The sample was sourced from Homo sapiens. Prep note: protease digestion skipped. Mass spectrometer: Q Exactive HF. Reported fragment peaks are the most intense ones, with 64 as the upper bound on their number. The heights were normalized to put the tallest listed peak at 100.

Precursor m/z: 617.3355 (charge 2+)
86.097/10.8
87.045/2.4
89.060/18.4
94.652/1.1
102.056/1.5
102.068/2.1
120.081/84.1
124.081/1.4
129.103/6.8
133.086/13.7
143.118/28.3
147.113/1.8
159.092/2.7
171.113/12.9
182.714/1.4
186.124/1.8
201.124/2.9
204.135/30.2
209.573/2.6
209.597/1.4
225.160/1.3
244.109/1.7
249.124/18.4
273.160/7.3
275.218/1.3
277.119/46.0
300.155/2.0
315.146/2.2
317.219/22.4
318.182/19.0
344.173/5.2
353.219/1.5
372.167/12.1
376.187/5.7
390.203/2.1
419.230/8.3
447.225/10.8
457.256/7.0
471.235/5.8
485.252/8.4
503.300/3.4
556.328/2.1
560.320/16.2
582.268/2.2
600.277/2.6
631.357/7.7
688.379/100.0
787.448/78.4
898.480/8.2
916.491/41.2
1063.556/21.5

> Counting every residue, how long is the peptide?
It contains 12 residues.

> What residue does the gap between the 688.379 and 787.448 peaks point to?
The two peaks differ by 99.069; this matches valine (V), residue mass 99.068.

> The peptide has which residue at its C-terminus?
The residue is lysine (K).

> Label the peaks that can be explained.
147.113 = y1 | 204.135 = y2 | 317.219 = y3 | 503.300 = y4 | 560.320 = y5 | 631.357 = y6 | 688.379 = y7 | 787.448 = y8 | 916.491 = y9 | 1063.556 = y10 | 171.113 = b2 | 318.182 = b3 | 447.225 = b4 | 129.103 = y1-H2O | 186.124 = y2-H2O | 898.480 = y9-H2O | 143.118 = a2 | 419.230 = a4 | 244.109 = internal-GW | 249.124 = internal-FE-CO | 277.119 = internal-FE | 315.146 = internal-AGW | 372.167 = internal-GAGW | 376.187 = internal-FEV | 390.203 = internal-LFE | 86.097 = imm L/I | 102.056 = imm E | 120.081 = imm F | 159.092 = imm W

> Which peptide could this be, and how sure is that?
GLFEVGAGWIGK 99%

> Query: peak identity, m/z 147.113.
The peak at m/z 147.113 comes from y1, that is, the last residue (K), charge 1+.

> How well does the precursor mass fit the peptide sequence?
The error is +0.9 ppm relative to the theoretical m/z of 617.3350.

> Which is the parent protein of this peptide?
Peroxisomal multifunctional enzyme type 2 (HSD17B4, P51659), residues 235 to 246.

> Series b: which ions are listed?
b2, b3 and b4.